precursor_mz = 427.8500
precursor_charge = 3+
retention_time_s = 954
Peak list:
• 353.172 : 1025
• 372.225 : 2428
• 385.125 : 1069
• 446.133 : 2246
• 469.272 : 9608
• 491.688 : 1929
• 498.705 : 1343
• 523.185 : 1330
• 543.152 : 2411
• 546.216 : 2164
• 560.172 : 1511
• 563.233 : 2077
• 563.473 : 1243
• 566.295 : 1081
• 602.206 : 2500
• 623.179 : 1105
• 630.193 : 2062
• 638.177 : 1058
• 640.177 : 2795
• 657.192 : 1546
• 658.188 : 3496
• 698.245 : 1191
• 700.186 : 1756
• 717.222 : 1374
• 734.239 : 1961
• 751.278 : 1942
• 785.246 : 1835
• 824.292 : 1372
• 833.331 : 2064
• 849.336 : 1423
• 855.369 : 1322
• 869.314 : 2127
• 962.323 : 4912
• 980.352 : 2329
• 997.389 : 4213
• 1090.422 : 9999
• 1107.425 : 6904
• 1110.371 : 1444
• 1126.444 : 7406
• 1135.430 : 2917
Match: none found
Measured neutral mass: 1280.528 Da

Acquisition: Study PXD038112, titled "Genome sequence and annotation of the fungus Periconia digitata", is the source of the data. Sample: Periconia digitata. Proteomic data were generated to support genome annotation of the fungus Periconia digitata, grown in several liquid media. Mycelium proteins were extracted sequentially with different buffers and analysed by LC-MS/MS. Experimental condition: strain: Y3 (CNCM I-4278); material: mycelium. Digest: trypsin. Analysis was carried out on timsTOF Pro.